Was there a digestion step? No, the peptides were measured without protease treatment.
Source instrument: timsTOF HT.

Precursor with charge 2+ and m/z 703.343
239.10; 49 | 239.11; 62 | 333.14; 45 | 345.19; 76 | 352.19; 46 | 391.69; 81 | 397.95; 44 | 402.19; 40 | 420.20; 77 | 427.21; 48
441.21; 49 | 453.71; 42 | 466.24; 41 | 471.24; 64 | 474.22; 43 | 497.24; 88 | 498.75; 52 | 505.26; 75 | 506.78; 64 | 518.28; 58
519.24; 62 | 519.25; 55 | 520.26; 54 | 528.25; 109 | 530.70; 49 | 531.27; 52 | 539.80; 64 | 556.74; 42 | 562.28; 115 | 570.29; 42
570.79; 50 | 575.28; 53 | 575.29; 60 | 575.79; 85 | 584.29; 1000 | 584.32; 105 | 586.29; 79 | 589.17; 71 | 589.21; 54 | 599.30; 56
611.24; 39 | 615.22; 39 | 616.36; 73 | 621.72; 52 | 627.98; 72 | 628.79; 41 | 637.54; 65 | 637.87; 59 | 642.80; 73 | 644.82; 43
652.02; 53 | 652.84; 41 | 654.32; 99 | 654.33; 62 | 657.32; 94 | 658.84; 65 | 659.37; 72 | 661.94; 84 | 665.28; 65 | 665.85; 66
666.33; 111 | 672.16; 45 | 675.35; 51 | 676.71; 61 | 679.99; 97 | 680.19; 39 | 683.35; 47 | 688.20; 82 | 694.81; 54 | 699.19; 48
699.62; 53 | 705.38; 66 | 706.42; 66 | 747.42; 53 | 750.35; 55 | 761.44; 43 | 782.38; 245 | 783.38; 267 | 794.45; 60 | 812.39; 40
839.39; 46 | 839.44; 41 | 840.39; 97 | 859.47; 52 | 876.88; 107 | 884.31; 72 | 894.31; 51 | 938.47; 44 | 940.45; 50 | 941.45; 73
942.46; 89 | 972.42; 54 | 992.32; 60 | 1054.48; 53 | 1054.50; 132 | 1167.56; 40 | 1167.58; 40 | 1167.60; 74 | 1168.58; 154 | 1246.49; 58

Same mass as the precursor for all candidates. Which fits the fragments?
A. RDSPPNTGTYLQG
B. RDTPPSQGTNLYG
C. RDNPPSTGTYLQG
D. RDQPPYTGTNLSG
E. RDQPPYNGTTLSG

B

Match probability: 99%
Assignments: 239.10 is y2 | 345.19 is a3 | 352.19 is y3 | 391.69 is b7++ | 420.20 is b8++ | 519.24 is b10-NH3++ | 575.29 is b11-H2O++ | 575.79 is b11-NH3++ | 584.29 is b11++ | 654.32 is b6 | 657.32 is b12-NH3++ | 782.38 is b7 | 839.39 is b8 | 940.45 is b9 | 1054.50 is b10 | 1167.58 is b11